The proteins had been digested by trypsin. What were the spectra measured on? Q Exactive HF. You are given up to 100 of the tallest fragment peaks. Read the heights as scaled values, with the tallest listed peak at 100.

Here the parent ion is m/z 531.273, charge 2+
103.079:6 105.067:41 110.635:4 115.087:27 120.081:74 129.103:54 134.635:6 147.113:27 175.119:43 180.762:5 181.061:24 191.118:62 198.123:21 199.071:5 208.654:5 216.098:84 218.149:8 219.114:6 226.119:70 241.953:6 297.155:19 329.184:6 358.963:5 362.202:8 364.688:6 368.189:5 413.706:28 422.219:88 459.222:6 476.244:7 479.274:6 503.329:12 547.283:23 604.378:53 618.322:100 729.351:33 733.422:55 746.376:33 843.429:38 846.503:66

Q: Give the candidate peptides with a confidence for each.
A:
* AFPQAANGSAK, 99%

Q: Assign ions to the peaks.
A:
- 147.113: y1
- 218.149: y2
- 362.202: y4
- 476.244: y5
- 547.283: y6
- 618.322: y7
- 746.376: y8
- 843.429: y9
- 422.219: y9²⁺
- 219.114: b2
- 129.103: y1-H2O
- 459.222: y5-NH3
- 729.351: y8-NH3
- 364.688: y8-H2O²⁺
- 413.706: y9-NH3²⁺
- 191.118: a2
- 198.123: int(PQ-CO)
- 216.098: int(GSA)
- 226.119: int(PQ)
- 297.155: int(PQA)
- 120.081: F immonium

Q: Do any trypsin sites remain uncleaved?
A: Count: 0.

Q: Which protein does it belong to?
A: Acyl-protein thioesterase 2 (LYPLA2, O95372), residues 154 to 164.